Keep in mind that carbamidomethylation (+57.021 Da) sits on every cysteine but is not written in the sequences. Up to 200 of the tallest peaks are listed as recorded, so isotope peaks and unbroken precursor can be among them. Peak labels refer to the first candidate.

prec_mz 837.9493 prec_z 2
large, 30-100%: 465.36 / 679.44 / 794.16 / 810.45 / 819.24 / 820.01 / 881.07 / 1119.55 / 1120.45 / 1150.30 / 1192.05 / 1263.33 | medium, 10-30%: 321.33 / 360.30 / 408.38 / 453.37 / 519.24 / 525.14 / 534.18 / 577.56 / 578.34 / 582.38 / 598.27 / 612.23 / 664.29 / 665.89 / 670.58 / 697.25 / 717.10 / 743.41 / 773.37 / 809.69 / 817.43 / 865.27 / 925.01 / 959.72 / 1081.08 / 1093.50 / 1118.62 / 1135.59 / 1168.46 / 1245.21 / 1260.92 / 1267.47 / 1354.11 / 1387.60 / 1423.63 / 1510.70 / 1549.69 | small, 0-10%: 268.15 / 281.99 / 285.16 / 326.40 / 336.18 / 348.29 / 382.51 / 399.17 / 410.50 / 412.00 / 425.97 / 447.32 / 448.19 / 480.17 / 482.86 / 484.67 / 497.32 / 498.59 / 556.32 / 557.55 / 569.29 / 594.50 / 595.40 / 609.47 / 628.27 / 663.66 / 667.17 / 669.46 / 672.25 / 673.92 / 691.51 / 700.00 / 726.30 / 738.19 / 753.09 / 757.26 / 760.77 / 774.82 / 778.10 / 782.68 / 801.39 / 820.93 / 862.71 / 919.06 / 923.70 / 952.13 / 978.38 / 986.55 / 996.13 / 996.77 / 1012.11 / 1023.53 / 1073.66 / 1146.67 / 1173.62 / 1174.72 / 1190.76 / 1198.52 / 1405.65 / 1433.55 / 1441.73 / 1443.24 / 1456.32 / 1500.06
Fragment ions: 465.36 -> y5, 679.44 -> y7 +TL, 794.16 -> y8 +D, 865.27 -> y9 +A, 978.38 -> y10 +L, 1093.50 -> y11 +D, 1150.30 -> y12 +G, 1263.33 -> y13 +L, 1433.55 -> y15 +AV, 412.00 -> b5, 525.14 -> b6 +L, 582.38 -> b7 +G, 697.25 -> b8 +D, 810.45 -> b9 +L, 881.07 -> b10 +A, 1267.47 -> b14, 1441.73 -> b16 +SS, 1423.63 -> b16-H2O, 1510.70 -> b17-H2O, 285.16 -> a4, 497.32 -> a6
Possible sequences:
#1 AAVAVLGDLADTLGSSSK (prob. 99%)
Monoisotopic mass: 1673.8836 Da
Error: +0.3 ppm
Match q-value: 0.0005
Protein: Importin beta 1 (Os05g0353400, B9FH83)
Location: 811-828
Species: Oryza sativa

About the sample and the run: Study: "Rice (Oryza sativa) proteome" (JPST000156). Sample: Oryza sativa. The protease used was trypsin. Measured on LTQ Orbitrap. Fragment tolerance: 0.5 m/z.